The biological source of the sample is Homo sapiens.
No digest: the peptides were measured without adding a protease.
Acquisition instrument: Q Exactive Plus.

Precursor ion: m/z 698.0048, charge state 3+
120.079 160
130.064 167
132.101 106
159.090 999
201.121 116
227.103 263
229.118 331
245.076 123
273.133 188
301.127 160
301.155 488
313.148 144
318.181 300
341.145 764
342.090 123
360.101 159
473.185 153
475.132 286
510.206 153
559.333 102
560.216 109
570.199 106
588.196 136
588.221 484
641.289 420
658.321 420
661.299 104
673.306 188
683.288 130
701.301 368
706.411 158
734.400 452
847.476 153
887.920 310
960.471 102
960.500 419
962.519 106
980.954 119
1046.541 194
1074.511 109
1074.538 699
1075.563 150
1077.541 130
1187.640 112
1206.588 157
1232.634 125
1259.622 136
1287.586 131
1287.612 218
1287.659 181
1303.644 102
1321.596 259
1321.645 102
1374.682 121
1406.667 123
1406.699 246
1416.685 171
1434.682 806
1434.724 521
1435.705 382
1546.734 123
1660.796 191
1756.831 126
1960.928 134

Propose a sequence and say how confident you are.
IDEDDIPVRSFFPENWL, 99%

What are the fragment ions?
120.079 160 F immonium
130.064 167 ?
132.101 106 y1
159.090 999 W immonium
201.121 116 a2
227.103 263 internal-PE
229.118 331 b2
245.076 123 internal-DE
273.133 188 internal-NW-CO
301.127 160 internal-NW
301.155 488 ?
313.148 144 ?
318.181 300 y2
341.145 764 internal-PEN
342.090 123 ?
360.101 159 internal-DED
473.185 153 b4
475.132 286 internal-DEDD
510.206 153 ?
559.333 102 ?
560.216 109 a5
570.199 106 b5-H2O
588.196 136 ?
588.221 484 b5
641.289 420 y5-NH3
658.321 420 y5
661.299 104 ?
673.306 188 a6
683.288 130 b6-H2O
701.301 368 b6
706.411 158 ?
734.400 452 internal-PVRSFF
847.476 153 ?
887.920 310 b15^2
960.471 102 ?
960.500 419 ?
962.519 106 ?
980.954 119 b16^2
1046.541 194 ?
1074.511 109 ?
1074.538 699 ?
1075.563 150 ?
1077.541 130 ?
1187.640 112 ?
1206.588 157 ?
1232.634 125 ?
1259.622 136 a11
1287.586 131 ?
1287.612 218 b11
1287.659 181 ?
1303.644 102 ?
1321.596 259 ?
1321.645 102 ?
1374.682 121 y11-NH3
1406.667 123 ?
1406.699 246 a12
1416.685 171 b12-H2O
1434.682 806 b12
1434.724 521 ?
1435.705 382 ?
1546.734 123 ?
1660.796 191 b14
1756.831 126 b15-H2O
1960.928 134 b16

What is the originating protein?
Complement C4-A (C4A, P0C0L4), residues 767 to 783; number of other genes with the same peptide: 1.

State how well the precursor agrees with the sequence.
Computed m/z 698.0056, giving -1.1 ppm error.

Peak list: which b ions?
b2, b4, b5, b6, b11, b12, b14, b15 and b16.